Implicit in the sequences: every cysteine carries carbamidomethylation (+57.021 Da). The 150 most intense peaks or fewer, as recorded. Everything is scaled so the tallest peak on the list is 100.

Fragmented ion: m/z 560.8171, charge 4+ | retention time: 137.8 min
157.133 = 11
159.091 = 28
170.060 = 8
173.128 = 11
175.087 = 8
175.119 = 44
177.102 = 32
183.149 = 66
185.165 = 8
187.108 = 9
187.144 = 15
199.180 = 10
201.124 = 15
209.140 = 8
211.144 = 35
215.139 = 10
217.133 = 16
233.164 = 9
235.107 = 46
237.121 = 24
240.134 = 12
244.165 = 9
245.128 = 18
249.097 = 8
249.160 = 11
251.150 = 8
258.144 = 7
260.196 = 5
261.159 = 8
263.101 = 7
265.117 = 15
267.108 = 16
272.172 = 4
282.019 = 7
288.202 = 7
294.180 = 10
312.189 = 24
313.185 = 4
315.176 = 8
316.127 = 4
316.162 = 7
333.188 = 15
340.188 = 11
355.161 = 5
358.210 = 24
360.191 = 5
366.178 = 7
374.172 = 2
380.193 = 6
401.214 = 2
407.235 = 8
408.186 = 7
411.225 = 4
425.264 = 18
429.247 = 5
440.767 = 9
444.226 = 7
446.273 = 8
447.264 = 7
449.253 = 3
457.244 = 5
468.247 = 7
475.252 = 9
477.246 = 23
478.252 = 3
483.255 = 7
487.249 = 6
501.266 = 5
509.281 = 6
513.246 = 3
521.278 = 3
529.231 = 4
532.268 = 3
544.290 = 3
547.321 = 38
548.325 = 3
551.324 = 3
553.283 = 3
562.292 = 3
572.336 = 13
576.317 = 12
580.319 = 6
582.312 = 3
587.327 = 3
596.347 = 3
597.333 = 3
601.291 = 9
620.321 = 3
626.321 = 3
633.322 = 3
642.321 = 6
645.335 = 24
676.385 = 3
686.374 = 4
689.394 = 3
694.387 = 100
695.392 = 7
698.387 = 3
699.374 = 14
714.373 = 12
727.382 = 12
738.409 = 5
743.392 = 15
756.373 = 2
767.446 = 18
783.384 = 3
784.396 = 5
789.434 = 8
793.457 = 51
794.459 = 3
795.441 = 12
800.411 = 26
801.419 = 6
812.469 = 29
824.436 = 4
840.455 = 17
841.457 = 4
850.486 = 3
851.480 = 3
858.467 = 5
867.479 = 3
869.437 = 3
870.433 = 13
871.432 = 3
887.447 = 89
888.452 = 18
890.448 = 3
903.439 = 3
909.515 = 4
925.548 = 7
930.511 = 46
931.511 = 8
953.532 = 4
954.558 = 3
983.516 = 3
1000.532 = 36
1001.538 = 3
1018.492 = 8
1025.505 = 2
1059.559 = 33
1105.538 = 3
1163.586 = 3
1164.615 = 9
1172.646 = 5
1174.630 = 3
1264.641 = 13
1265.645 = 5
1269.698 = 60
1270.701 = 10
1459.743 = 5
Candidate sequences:
1. EKDKPFLLPIEHVFTITGR (99%)
PTMs: none
Calculated mass: 2239.2365 Da
Mass error: +1.3 ppm
Bonds covered: 13 of 18
Source protein: Elongation factor Tu (G4V780)
Species: Schistosoma mansoni
Measured neutral mass: 2239.239 Da
Ion assignments:
mz,ion
175.119,y(1)
240.134,b(2)-H2O
258.144,b(2)
315.176,y(3)-H2O
316.162,y(3)-NH3
333.188,y(3)
340.188,int(PIE)
355.161,b(3)-H2O
358.210,int(PFL)
366.178,int(EHV)
380.193,int(IEH)
429.247,y(4)-NH3
446.273,y(4)
457.244,y(8)-NH3++
477.246,int(PIEH)
478.252,int(PIEH) iso1
483.255,b(4)-H2O
501.266,b(4)
513.246,int(EHVF)
521.278,y(9)-H2O++
547.321,y(5)
548.325,y(5) iso1
576.317,int(PIEHV)
694.387,y(6)
695.392,y(6) iso1
727.382,b(6)-H2O
793.457,y(7)
794.459,y(7) iso1
840.455,b(7)-H2O
841.457,b(7)-H2O iso1
858.467,b(7)
930.511,y(8)
931.511,y(8) iso1
1059.559,y(9)
1172.646,y(10)
1269.698,y(11)
1270.701,y(11) iso1

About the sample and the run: The analysed material came from Schistosoma mansoni. Sample conditions: material: male posterior third (back end); time: adult, 45 days after mouse infection; sex: male. Digest: trypsin.